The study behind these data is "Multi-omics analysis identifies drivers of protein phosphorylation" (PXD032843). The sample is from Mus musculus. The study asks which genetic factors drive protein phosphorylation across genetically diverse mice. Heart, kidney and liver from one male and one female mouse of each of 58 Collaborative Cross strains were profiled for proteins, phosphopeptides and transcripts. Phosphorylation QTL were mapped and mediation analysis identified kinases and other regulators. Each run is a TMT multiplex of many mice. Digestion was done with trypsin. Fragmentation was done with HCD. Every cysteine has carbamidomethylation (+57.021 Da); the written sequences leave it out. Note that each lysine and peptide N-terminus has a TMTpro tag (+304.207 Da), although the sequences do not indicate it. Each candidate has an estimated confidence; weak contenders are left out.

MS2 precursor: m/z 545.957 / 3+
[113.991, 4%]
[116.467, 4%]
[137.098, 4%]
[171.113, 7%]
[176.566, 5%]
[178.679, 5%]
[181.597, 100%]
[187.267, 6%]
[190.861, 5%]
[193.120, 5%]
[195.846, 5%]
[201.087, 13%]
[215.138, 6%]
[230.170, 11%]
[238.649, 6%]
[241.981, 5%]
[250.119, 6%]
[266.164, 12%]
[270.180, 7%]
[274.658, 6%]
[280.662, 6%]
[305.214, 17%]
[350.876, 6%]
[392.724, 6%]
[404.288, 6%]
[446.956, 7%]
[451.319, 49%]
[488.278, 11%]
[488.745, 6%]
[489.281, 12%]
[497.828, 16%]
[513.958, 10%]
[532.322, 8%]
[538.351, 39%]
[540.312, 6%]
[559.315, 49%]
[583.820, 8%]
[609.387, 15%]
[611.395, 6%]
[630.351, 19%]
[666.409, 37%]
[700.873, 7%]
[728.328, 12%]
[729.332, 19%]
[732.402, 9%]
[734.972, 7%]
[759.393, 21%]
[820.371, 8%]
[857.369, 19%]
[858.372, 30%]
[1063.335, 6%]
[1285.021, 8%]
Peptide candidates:
1. NS[Phospho]AAELGASK (0.99)
Molecular formula: C54[13C]14H117N14[15N]4O25P
Calculated monoisotopic mass: 1634.8526 Da
Share of listed intensity explained: 42%
Bond coverage: 7 of 9
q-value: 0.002
Source protein: SH2 domain-containing adapter protein E (She, Q8BSD5)
Residues: 79-88
Taxon: Mus musculus
Observed mass: 1634.849 Da
Matched peaks: cleaved tag = 305.214 | y8(3+) = 350.876 | y1 = 451.319 | b2-H3PO4 = 488.278 | y2 = 538.351 | b3-H3PO4 = 559.315 | y3 = 609.387 | b4-H3PO4 = 630.351 | y4 = 666.409 | b4 = 728.328 | b5-H3PO4 = 759.393 | b5 = 857.369